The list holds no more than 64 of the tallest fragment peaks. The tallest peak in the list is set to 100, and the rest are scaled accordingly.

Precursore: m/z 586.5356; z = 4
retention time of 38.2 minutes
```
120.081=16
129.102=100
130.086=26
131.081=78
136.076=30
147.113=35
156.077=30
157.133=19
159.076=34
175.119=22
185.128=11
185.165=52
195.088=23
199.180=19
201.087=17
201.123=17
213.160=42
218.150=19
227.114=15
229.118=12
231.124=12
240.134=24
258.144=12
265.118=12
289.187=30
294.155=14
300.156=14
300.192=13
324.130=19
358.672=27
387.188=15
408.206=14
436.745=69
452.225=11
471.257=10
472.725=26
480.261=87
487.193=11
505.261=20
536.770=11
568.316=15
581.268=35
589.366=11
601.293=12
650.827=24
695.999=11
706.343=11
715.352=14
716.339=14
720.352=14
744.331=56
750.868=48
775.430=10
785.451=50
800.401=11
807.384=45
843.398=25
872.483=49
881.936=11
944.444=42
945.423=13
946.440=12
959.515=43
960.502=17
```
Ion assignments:
  147.113 y1
  218.150 y2
  289.187 y3
  505.261 y5
  720.352 y7
  807.384 y8
  944.444 y9
  472.725 y9^2
  536.770 y10^2
  601.293 y11^2
  650.827 y12^2
  715.352 y13^2
  750.868 y14^2
  800.401 y15^2
  881.936 y16^2
  695.999 y19^3
  159.076 b2
  258.144 b3
  452.225 b5
  581.268 b6
  744.331 b7
  843.398 b8
  129.102 y1-H2O
  130.086 y1-NH3
  201.123 y2-NH3
  387.188 y4-NH3
  706.343 y13-H2O^2
  240.134 b3-H2O
  131.081 a2
  716.339 a7
  195.088 int(GH)
  201.087 int(AE)
  229.118 int(EV)
  294.155 int(VGH)
  300.156 int(VAE)
  324.130 int(GHE)
  487.193 int(GHEY)
  136.076 immonium Y
Sequence: SAVGHEYVAEVEKHSSQTDAAK (almost certain, 99%)
Molecular formula: C99H155N29O37 | Precursor mass error: -0.2 ppm | Share of listed intensity explained: 58% | Protein's organism: Homo sapiens

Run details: The sample comes from Homo sapiens. Conditions of this sample: clinical group: histologically normal; time: fetal; material: liver; extract: basic reversed-phase peptide fractionation; method: basic reversed-phase fractionation, LTQ Orbitrap Elite; fraction: 17. The enzyme used for digestion was trypsin. Ions fragmented via HCD.